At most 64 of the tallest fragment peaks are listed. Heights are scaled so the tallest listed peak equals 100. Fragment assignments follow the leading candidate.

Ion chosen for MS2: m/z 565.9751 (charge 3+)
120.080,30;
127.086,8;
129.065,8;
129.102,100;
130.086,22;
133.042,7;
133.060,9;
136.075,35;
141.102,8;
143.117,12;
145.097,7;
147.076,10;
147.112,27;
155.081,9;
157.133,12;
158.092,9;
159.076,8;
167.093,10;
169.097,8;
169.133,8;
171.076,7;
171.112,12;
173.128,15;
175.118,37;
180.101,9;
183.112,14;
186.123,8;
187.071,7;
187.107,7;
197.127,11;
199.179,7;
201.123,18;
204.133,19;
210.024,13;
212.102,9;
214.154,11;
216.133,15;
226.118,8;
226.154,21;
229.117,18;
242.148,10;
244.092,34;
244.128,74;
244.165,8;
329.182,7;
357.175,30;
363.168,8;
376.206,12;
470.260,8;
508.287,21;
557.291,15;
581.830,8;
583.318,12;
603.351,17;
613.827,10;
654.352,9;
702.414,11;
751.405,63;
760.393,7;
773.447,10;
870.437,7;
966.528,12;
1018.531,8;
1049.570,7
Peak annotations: 129.07 is y1-H2O, 147.08 is y1, 201.12 is a2, 212.10 is GGP internal, 226.12 is y2-H2O, 229.12 is b2, 244.13 is y2, 329.18 is a3, 357.18 is b3, 363.17 is M(+15.99)SK internal, 376.21 is y8²⁺, 470.26 is b4, 508.29 is PAGGPK internal, 557.29 is y11²⁺, 581.83 is y12-CH4SO²⁺, 583.32 is y6, 613.83 is y12²⁺, 654.35 is y7, 751.41 is y8, 966.53 is y10, 1049.57 is y11-CH4SO
Best match: IDQIIM(+15.99)SKPAGGPKPQ (99%)
Calculated monoisotopic mass: 1694.9025 Da; Mass error: +0.5 ppm; Matched intensity: 36%; Backbone bonds with an ion: 10 of 15; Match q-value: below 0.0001; Taxon: Phaeodactylum tricornutum; Precursor neutral mass: 1694.903 Da; Residues the ladder does not order: I1-D2, S7-K8, G11-K14

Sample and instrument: This sample is of Phaeodactylum tricornutum origin. Recorded for this sample: material: cells. Digested with trypsin. Instrument for these spectra: Q Exactive Plus.